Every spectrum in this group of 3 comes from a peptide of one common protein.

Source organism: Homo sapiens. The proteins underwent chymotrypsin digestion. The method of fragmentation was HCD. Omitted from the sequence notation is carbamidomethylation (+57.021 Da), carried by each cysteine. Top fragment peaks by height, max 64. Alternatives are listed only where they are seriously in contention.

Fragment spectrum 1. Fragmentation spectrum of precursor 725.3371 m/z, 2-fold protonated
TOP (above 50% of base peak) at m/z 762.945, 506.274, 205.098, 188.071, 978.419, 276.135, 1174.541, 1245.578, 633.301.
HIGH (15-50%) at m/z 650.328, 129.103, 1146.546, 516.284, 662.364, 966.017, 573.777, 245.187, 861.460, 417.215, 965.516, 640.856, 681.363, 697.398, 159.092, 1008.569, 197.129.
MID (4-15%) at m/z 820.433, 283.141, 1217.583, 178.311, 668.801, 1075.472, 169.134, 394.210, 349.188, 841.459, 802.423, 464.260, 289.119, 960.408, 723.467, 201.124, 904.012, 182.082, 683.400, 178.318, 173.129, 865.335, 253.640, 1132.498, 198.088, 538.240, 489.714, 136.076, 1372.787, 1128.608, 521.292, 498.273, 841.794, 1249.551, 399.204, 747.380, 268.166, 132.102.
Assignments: 159.09 [imm(W)] | 173.13 [a2] | 201.12 [b2] | 205.10 [y1] | 268.17 [int. PVA] | 276.14 [y2] | 489.71 [b8²⁺] | 538.24 [b9²⁺] | 668.80 [y11²⁺] | 960.41 [b8-H2O] | 978.42 [b8] | 1075.47 [b9] | 1146.55 [a10] | 1174.54 [b10] | 1217.58 [a11] | 1245.58 [b11] | 1249.55 [y10]
ID: LSDDFREDPVAW
Match confidence: 0.99

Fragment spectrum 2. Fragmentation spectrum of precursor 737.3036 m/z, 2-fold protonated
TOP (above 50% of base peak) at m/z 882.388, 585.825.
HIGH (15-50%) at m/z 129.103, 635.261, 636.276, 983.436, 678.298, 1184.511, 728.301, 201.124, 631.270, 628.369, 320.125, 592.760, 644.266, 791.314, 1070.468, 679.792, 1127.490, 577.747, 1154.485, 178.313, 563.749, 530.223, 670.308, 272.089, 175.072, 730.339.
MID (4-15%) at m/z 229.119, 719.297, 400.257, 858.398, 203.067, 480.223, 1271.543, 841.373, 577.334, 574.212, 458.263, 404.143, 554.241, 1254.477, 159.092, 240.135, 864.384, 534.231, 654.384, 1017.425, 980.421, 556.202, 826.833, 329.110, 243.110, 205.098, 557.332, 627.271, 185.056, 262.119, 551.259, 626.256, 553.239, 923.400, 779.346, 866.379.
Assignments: 159.09 [imm(W)] | 175.07 [a2] | 185.06 [b2-H2O] | 203.07 [b2] | 205.10 [y1] | 272.09 [b3-H2O] | 320.13 [y2] | 329.11 [b4-H2O] | 404.14 [b5] | 574.21 [b7-H2O] | 577.75 [b12²⁺] | 592.76 [y11²⁺] | 626.26 [b13-H2O²⁺] | 627.27 [y12-H2O²⁺] | 635.26 [b13²⁺] | 636.28 [y12²⁺] | 670.31 [y5] | 678.30 [int. PDRGHD] | 679.79 [y13²⁺] | 728.30 [prec-H2O²⁺] | 864.38 [y7-H2O] | 882.39 [y7] | 983.44 [y8] | 1017.43 [b11] | 1070.47 [y9] | 1127.49 [y10] | 1154.49 [b12] | 1184.51 [y11] | 1271.54 [y12]
ID: DSSGGSTPDRGHDW
Match confidence: 0.99

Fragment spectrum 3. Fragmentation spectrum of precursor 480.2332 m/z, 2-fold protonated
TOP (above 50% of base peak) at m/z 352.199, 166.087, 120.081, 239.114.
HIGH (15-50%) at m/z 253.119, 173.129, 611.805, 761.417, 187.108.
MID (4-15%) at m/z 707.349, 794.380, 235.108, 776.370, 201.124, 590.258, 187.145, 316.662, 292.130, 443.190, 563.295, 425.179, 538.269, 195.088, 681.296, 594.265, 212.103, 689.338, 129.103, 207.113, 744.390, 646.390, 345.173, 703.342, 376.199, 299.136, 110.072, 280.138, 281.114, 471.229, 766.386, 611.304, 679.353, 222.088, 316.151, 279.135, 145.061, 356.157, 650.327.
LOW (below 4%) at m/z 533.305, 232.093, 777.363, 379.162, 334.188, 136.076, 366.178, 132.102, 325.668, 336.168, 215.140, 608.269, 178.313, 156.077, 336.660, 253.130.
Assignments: 110.07 [imm(H)] | 120.08 [imm(F)] | 145.06 [int. SG] | 166.09 [y1] | 212.10 [int. PN] | 232.09 [int. SGS] | 235.11 [y2-H2O] | 239.11 [b2] | 253.12 [y2] | 292.13 [y3-H2O] | 299.14 [int. PNS] | 316.66 [b6-H2O²⁺] | 325.67 [b6²⁺] | 334.19 [b3-H2O] | 345.17 [b7-H2O²⁺] | 352.20 [b3] | 356.16 [int. PNSG] | 379.16 [y4-H2O] | 443.19 [int. PNSGS] | 471.23 [prec-H2O²⁺] | 563.30 [b5] | 590.26 [y6-H2O] | 608.27 [y6] | 650.33 [b6] | 679.35 [a7] | 689.34 [b7-H2O] | 703.34 [y7-H2O] | 707.35 [b7] | 766.39 [a8] | 776.37 [b8-H2O] | 794.38 [b8]
ID: THIPNSGSF
Match confidence: 0.99

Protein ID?
Sushi domain-containing protein 2 (SUSD2, Q9UGT4).

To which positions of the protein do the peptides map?
THIPNSGSF (222-230), LSDDFREDPVAW (277-288), DSSGGSTPDRGHDW (379-392).

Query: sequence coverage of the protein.
The covered part amounts to 35 of 822 residues (4%).